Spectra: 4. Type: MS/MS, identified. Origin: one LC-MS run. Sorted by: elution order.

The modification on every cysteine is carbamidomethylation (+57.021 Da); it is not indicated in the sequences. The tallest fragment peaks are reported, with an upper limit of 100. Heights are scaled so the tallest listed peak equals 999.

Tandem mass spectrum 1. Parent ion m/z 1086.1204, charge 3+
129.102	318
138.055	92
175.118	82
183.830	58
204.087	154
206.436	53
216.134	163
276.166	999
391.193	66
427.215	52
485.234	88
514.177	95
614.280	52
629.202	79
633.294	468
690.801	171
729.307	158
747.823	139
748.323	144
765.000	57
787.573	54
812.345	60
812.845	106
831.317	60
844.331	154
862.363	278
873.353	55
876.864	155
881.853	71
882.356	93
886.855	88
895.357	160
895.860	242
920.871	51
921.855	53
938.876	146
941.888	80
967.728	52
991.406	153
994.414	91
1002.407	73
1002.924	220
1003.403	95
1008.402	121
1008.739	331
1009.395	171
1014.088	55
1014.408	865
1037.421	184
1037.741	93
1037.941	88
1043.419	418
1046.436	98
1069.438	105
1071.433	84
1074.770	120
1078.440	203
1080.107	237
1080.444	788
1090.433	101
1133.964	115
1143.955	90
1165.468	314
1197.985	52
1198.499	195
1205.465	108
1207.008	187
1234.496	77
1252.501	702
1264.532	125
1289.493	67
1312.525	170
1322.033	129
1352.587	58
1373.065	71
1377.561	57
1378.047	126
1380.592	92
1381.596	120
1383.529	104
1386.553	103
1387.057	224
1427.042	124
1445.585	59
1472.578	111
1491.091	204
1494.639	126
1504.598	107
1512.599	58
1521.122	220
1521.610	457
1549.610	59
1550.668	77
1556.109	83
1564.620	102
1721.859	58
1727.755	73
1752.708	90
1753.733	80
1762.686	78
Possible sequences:
#1 KSPGDEDDKDCKEEENKSSSEGGDAGNDTR - very high
Mods: only the fixed ones
Molecular formula: C124H198N40O61S
Theoretical neutral mass: 3255.3342 Da
Precursor mass error: +1.6 ppm
Ion assignments: 276.166 y2, 1014.408 y28^3+, 1080.444 parent-NH3^3+, 1252.501 y13, 633.294 y6, 1043.419 y29^3+, 1165.468 y12, 862.363 y9, 1080.107 parent-H2O^3+, 1387.057 y25^2+ isotope, 1002.924 b17^2+, 1521.122 y28^2+, 1491.091 b28^2+, 1078.440 y11, 1198.499 y22-NH3^2+, 1207.008 y22^2+, 690.801 y14^2+, 1312.525 b24^2+, 216.134 b2, 729.307 b7, 876.864 y17^2+, 844.331 b8, 991.406 y10, 938.876 b16^2+, 748.323 y7, 747.823 y15^2+, 1322.033 y24^2+, 1494.639 y15, 1378.047 y25-NH3^2+, 1264.532 y23^2+, 1381.596 y14 isotope, 1133.964 y21-H2O^2+, 1472.578 y27^2+, 812.845 y16^2+ isotope, 1069.438 b10-H2O, 1386.553 y25^2+, 1564.620 y29^2+, 1046.436 b18^2+, 514.177 PGDED internal, 882.356 b15^2+ isotope, 1380.592 y14, 994.414 b17-NH3^2+, 1752.708 y17, 485.234 b5, 1556.109 y29-NH3^2+, 175.118 y1, 629.202 PGDEDD internal, 1762.686 b15, 1234.496 y13-H2O, 881.853 b15^2+, 391.193 y3, 812.345 y16^2+, 1512.599 y28-NH3^2+, 1377.561 y25-H2O^2+, 614.280 b6, 1197.985 b21^2+

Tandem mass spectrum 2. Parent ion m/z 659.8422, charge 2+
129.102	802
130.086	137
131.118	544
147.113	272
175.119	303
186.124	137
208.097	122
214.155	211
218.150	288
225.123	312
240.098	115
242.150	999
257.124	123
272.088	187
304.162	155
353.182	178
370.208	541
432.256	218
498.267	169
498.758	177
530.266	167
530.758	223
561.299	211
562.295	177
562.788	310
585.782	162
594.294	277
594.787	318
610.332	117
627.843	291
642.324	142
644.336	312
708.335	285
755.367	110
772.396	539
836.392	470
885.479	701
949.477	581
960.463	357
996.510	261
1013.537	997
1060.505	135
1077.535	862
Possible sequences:
#1 LQQLQM[+15.9949]EKER - very high
Mods: oxidation on M6
Molecular formula: C54H95N17O19S
Theoretical neutral mass: 1317.6711 Da
Precursor mass error: -0.9 ppm
Ion assignments: 242.150 b2, 1013.537 y8-CH4SO, 1077.535 y8, 885.479 y7-CH4SO, 949.477 y7, 370.208 b3, 772.396 y6-CH4SO, 836.392 y6, 594.787 y9-NH3^2+, 225.123 b2-NH3, 644.336 y5-CH4SO, 175.119 y1, 627.843 parent-CH4SO^2+, 708.335 y5, 594.294 y9-H2O^2+, 530.758 y8-NH3^2+, 432.256 y3, 214.155 a2, 561.299 y4, 353.182 b3-NH3, 498.267 QQLQ internal, 530.266 y8-H2O^2+, 304.162 y2, 1060.505 y8-NH3, 257.124 QQ internal

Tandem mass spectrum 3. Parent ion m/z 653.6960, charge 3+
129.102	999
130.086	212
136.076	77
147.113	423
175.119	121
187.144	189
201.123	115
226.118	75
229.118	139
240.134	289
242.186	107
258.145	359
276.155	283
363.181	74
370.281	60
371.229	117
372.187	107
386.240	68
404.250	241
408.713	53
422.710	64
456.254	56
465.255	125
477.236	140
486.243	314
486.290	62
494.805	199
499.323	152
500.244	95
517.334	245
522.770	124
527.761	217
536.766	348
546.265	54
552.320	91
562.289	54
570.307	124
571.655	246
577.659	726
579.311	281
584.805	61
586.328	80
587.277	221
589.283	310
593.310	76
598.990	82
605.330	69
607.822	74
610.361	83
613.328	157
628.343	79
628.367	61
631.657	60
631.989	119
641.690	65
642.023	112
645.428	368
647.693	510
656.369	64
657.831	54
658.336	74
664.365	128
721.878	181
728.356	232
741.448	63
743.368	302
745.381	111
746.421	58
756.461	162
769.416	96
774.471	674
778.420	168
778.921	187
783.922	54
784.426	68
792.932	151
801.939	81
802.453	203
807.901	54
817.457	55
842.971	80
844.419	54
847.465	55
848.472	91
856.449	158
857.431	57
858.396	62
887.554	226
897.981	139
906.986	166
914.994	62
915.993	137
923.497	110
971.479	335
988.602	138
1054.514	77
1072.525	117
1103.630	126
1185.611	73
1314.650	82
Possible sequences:
#1 LDLRDDKDTIEKLKEK - very high
Mods: none
Molecular formula: C84H147N23O30
Theoretical neutral mass: 1958.0684 Da
Precursor mass error: -1.1 ppm
Ion assignments: 129.102 y1-H2O, 577.659 y14^3+, 774.471 y6, 647.693 parent-H2O^3+, 147.113 y1, 645.428 y5, 258.145 y2-H2O, 536.766 b9^2+, 971.479 b8, 486.243 b8^2+, 276.155 y2, 517.334 y4, 404.250 y3, 728.356 b6, 887.554 y7, 527.761 b9-H2O^2+, 130.086 y1-NH3, 494.805 y8^2+, 778.921 b13^2+ isotope, 721.878 b12^2+, 778.420 b13^2+, 906.986 b15^2+, 756.461 y6-H2O, 856.449 b7, 613.328 b5, 499.323 y4-H2O, 477.236 b8-H2O^2+, 897.981 b15-H2O^2+, 229.118 b2, 988.602 y8, 1103.630 y9, 371.229 IEK internal, 1072.525 b9, 201.123 a2, 923.497 y15^2+, 242.186 KL internal, 769.416 b13-H2O^2+, 500.244 DLRD internal, 552.320 y9^2+, 1314.650 b11, 1054.514 b9-H2O, 593.310 b10^2+, 658.336 b11^2+ isotope, 1185.611 b10, 386.240 y3-H2O, 914.994 y15-NH3^2+, 486.290 y8-NH3^2+, 370.281 KLK internal, 657.831 b11^2+

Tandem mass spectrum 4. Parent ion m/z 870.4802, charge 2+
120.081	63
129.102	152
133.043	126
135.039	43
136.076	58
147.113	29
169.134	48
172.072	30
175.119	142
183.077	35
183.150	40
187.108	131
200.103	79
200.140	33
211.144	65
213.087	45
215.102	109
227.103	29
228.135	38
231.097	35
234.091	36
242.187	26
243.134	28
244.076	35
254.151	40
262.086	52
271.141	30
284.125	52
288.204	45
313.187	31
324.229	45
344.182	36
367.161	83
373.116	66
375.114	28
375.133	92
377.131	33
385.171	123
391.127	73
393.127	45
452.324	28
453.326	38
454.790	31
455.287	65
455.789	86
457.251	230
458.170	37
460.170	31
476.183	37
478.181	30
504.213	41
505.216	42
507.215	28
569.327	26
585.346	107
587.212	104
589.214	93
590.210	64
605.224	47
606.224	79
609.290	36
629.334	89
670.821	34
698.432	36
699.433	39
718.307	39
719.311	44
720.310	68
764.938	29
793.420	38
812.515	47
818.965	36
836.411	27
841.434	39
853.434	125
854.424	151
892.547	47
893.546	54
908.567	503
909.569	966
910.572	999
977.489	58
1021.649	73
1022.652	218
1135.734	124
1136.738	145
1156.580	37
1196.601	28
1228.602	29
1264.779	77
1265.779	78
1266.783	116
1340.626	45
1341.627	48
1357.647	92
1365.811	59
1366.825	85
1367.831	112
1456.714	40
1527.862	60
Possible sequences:
#1 DVCTELLPLIKPQGR via the M+1 peak - high
Mods: only the fixed ones
Molecular formula: C76H131N21O23S
Theoretical neutral mass: 1737.9447 Da
Ion assignments: 910.572 y8 2nd isotope, 909.569 y8 isotope, 908.567 y8, 457.251 y4, 1022.652 y9 isotope, 175.119 y1, 187.108 a2, 133.043 imm(C(cam)), 215.102 b2, 585.346 y5, 587.212 b5-H2O, 375.133 b3, 606.224 b5 isotope, 391.127 CTE internal, 1021.649 y9, 373.116 CTE-H2O internal, 455.287 y8^2+ isotope, 605.224 b5, 324.229 LLP internal, 719.311 b6 isotope, 505.216 CTEL internal isotope, 504.213 CTEL internal, 718.307 b6, 699.433 y6 isotope, 458.170 b4-H2O, 476.183 b4, 344.182 TEL internal, 698.432 y6, 454.790 y8^2+, 452.324 PLIK internal

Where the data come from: Sample origin: Homo sapiens. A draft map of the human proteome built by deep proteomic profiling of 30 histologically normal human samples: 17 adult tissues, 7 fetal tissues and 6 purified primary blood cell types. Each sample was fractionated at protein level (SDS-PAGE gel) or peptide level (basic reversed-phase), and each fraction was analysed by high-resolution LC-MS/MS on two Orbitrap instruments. Recorded for this sample: clinical group: histologically normal; time: fetal; material: gut; extract: basic reversed-phase peptide fractionation; method: basic reversed-phase fractionation, LTQ Orbitrap Elite; fraction: 13. Proteins were digested with trypsin. Fragmentation: HCD.